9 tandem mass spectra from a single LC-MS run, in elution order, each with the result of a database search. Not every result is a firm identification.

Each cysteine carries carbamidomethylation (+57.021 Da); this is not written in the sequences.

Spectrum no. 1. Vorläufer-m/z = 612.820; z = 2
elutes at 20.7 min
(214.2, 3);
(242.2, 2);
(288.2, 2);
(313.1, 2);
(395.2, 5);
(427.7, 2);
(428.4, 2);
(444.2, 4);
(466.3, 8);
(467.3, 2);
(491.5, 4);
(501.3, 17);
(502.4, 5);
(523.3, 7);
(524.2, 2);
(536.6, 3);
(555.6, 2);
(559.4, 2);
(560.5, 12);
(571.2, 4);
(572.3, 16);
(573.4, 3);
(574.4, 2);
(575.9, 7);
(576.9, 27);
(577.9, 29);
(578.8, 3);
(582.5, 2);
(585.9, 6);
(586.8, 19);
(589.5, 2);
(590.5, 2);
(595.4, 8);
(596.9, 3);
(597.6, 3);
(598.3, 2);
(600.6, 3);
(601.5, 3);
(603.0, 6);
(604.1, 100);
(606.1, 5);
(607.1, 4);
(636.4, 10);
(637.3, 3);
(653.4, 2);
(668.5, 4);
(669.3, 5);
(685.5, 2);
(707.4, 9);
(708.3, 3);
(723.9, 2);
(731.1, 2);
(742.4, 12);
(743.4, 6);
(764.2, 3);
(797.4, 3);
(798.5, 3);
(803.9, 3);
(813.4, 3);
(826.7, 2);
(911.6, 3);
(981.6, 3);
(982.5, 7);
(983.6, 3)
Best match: QPDAAGLAGPATR (firm, 98%)
Modifications: none | Matched intensity: 54% | Bond coverage: 5 of 12
What each peak is: {"y4": 444.2, "y5": 501.3, "y6": 572.3, "y8": 742.4, "y9": 813.4, "b7": 653.4, "y7-NH3": 668.5, "y11-H2O": 981.6, "y11-NH3": 982.5, "b4-NH3": 395.2, "b5-NH3": 466.3, "b6-NH3": 523.3, "b7-NH3": 636.4, "b8-NH3": 707.4, "a3": 313.1, "parent-H2O^2": 604.1, "b5-NH3 M+1": 467.3, "y5 M+1": 502.4, "b6-NH3 M+1": 524.2, "y6 M+1": 573.4, "b7-NH3 M+1": 637.3, "b8-NH3 M+1": 708.3, "y8 M+1": 743.4, "y11-NH3 M+1": 983.6}

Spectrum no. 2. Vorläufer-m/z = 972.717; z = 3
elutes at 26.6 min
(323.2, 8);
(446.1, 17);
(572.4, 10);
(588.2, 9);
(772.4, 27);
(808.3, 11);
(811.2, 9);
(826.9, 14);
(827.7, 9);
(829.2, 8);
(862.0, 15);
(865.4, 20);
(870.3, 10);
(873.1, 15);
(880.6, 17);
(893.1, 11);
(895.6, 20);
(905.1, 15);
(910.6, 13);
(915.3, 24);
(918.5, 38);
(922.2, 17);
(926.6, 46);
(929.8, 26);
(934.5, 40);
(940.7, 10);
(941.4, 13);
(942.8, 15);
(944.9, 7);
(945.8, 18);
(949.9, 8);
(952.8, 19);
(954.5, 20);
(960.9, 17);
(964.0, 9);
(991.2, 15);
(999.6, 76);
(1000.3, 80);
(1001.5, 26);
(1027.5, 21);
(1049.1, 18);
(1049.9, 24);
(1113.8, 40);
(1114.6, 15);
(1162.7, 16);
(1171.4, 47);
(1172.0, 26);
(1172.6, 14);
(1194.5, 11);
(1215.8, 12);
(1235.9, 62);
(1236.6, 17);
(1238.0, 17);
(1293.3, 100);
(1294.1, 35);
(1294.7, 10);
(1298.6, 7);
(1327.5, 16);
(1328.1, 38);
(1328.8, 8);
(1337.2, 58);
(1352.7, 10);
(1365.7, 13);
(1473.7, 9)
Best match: unassigned

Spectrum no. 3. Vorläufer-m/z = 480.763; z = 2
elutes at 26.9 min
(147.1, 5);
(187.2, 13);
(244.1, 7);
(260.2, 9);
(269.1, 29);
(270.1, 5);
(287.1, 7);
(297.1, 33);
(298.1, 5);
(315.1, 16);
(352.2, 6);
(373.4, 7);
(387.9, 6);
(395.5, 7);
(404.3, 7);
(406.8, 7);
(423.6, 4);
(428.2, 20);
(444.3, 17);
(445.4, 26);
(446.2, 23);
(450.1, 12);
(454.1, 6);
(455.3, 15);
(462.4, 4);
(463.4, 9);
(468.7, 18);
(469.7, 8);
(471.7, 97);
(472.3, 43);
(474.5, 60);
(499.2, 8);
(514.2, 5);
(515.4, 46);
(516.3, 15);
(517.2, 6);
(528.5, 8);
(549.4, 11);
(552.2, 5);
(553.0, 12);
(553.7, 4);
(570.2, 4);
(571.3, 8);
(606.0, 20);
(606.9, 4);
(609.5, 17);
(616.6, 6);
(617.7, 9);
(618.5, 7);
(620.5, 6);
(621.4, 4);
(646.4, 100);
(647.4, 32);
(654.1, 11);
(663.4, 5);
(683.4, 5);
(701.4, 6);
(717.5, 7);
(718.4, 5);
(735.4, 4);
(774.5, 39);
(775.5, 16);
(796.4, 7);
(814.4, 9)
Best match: unknown

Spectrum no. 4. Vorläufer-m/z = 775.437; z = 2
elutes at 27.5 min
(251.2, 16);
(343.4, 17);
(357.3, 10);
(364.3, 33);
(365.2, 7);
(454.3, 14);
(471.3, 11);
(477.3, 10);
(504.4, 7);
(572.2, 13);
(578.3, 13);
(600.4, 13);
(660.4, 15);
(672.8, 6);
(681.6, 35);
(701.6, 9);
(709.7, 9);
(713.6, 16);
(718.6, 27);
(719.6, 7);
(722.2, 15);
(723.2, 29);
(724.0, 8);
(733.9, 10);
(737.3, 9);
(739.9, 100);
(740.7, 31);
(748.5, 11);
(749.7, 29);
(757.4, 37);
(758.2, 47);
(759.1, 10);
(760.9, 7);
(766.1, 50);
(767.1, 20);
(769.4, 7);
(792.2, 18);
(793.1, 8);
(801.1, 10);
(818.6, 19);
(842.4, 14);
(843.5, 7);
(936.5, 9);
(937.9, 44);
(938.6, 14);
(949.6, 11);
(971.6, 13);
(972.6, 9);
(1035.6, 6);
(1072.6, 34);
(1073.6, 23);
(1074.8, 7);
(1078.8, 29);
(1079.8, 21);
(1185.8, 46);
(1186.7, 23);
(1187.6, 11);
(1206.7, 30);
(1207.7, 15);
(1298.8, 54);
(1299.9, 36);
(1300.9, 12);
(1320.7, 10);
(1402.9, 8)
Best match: none found

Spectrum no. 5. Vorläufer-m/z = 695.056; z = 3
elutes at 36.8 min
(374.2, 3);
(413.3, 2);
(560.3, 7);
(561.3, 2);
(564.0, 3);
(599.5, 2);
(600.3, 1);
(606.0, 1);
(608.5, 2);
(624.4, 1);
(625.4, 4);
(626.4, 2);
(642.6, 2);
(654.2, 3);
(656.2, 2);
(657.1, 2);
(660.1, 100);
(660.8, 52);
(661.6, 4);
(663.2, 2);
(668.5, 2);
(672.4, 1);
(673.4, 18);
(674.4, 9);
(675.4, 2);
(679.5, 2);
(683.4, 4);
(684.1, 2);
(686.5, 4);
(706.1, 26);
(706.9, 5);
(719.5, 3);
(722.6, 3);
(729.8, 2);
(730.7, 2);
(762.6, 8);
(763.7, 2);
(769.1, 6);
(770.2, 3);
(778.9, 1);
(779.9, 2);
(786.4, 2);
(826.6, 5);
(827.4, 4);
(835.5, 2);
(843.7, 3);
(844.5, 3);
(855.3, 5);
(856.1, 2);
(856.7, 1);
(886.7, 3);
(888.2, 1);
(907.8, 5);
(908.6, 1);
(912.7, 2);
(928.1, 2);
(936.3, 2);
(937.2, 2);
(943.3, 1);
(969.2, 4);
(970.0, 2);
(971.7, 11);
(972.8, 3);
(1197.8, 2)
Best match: not identified

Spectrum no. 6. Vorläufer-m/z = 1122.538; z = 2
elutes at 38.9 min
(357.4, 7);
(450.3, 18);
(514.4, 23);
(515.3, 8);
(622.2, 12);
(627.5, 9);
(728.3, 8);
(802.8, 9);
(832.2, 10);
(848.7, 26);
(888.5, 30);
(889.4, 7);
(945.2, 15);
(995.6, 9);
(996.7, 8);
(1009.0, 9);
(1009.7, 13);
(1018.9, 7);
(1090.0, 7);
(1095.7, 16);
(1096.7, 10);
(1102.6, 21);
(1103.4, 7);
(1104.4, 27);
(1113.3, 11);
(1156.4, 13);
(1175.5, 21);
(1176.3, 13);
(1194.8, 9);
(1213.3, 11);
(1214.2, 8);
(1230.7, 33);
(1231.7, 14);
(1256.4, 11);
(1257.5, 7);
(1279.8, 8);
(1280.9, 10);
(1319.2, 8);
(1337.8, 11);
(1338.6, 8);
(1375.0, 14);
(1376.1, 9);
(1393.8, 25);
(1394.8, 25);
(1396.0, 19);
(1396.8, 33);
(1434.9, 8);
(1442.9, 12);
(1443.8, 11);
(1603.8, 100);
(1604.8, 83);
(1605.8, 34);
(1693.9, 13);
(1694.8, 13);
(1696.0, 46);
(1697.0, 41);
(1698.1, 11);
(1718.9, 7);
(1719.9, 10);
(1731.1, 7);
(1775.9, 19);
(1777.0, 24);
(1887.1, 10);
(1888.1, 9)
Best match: unassigned

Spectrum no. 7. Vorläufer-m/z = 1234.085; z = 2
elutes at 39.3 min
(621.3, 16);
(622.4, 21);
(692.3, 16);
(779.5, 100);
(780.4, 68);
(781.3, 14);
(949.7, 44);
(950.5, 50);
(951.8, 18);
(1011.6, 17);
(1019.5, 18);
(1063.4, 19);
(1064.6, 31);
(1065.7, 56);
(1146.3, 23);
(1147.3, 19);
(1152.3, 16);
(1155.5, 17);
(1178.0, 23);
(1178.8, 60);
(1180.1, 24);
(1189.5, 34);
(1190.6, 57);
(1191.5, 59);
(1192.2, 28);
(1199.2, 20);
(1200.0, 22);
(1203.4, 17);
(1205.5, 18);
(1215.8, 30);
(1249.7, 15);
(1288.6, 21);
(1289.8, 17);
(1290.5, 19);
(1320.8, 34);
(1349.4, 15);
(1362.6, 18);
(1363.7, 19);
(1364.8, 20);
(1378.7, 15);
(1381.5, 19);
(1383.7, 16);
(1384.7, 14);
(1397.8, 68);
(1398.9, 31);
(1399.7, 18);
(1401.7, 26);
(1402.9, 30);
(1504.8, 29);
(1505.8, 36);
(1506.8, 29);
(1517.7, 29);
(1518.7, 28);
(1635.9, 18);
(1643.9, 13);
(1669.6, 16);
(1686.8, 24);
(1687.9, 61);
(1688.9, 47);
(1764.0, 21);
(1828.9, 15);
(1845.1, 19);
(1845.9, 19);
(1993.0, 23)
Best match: unknown

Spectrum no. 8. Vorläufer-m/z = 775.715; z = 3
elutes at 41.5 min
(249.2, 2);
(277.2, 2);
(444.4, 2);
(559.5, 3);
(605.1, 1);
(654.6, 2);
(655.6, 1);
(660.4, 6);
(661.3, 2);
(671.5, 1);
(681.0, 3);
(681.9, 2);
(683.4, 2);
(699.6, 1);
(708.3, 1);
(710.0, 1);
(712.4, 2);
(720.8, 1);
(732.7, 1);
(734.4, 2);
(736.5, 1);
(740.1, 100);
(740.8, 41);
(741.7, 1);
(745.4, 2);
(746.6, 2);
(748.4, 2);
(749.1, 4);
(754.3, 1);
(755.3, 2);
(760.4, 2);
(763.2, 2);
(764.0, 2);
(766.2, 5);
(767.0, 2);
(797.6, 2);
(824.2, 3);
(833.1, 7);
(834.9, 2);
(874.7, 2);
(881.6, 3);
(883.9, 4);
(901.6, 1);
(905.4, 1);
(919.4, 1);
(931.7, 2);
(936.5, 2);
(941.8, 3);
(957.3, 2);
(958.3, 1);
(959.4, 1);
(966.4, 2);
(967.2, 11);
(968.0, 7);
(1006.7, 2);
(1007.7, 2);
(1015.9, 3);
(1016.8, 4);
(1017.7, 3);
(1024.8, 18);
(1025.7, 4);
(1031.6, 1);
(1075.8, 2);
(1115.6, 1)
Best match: unassigned

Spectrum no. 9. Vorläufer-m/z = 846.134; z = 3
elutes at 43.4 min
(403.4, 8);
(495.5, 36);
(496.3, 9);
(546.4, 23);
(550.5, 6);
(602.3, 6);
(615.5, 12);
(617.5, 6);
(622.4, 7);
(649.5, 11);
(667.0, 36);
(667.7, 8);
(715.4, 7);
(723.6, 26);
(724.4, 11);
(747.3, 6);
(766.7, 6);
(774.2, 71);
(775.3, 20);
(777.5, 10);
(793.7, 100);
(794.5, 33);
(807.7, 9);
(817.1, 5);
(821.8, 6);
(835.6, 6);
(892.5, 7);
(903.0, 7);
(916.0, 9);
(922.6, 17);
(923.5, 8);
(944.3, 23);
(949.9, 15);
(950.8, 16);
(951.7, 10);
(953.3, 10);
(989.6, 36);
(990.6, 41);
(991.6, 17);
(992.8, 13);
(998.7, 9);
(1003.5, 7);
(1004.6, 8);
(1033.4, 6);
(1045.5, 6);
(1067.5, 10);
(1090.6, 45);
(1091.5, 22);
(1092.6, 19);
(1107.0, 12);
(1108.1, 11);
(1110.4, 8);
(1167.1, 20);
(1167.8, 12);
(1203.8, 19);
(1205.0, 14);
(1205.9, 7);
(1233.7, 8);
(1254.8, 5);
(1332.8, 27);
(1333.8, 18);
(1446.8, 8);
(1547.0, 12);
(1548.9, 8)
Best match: GVFVFVQQVDNVITPVSFELIGK via the M+1 peak (good, 90%)
Modifications: none | Matched intensity: 61% | Bond coverage: 13 of 22
What each peak is: {"y7": 793.7, "y8": 892.5, "y9": 989.6, "y9^2": 495.5, "y10": 1090.6, "y11": 1203.8, "y11^2": 602.3, "y14^2": 766.7, "y17^2": 944.3, "y19^2": 1067.5, "b4": 403.4, "b5": 550.5, "b6": 649.5, "b7": 777.5, "b9": 1004.6, "b11": 1233.7, "b11^2": 617.5, "b12": 1332.8, "b12^2": 667.0, "b13^2": 723.6, "b14": 1547.0, "b14^2": 774.2, "b20^2": 1110.4, "b21^2": 1167.1, "y7 M+1": 794.5, "y10 M+1": 1091.5, "y11 M+1": 1205.0, "b12 M+1": 1333.8}

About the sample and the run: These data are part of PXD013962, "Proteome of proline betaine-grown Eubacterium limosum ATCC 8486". Species sampled: Eubacterium limosum. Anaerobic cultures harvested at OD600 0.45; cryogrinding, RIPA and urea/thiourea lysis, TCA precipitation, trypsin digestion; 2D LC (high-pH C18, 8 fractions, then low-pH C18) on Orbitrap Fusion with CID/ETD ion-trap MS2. The sample: strain: ATCC 8486; material: cells; medium: defined medium with 50 mM proline betaine; treatment: growth substrate proline betaine. Proteins were digested with trypsin. What were the spectra measured on? Orbitrap Fusion. The fragment scans are low resolution (about ±0.5 m/z).